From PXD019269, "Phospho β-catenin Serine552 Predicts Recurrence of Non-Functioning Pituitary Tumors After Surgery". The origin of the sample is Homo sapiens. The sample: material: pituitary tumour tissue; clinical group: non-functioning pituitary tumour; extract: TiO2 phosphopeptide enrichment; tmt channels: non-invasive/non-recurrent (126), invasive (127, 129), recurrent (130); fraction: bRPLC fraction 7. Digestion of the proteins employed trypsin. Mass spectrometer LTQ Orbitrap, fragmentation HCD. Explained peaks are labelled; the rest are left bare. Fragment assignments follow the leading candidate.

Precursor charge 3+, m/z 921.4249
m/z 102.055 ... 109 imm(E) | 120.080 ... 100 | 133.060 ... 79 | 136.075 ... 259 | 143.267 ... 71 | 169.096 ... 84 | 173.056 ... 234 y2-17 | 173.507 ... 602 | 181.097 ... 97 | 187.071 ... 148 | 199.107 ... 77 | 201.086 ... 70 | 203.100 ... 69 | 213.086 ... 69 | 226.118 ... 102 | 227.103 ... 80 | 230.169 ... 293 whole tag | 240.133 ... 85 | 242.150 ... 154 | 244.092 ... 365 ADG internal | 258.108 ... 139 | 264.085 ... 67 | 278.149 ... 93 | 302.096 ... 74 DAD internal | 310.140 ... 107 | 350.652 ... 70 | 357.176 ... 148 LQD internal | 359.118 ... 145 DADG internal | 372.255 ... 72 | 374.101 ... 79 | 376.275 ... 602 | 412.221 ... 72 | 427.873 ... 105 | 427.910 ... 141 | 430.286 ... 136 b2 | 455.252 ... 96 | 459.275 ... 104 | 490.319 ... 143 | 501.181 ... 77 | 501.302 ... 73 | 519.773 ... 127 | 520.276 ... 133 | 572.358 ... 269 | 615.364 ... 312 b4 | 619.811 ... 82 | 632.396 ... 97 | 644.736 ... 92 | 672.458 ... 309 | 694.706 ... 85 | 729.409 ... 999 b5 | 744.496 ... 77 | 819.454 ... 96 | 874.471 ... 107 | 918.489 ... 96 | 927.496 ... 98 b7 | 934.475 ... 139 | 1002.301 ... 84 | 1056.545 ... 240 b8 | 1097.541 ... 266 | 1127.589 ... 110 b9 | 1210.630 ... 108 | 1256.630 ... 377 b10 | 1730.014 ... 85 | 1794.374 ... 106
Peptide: [TMT6plex]-SLGQNPTEAELQDM[Oxidation]INEVDADGNG [90%]
PTMs: a TMT 6/10/11-plex tag on the N-terminus and oxidation on M14 | Theoretical neutral mass: 2761.2551 Da | Precursor mass error: -0.8 ppm | Bond coverage: 7 of 23 | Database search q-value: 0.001 | Protein match: Calmodulin-1 (CALM1, P0DP23) | Termini: one end was not made by the enzyme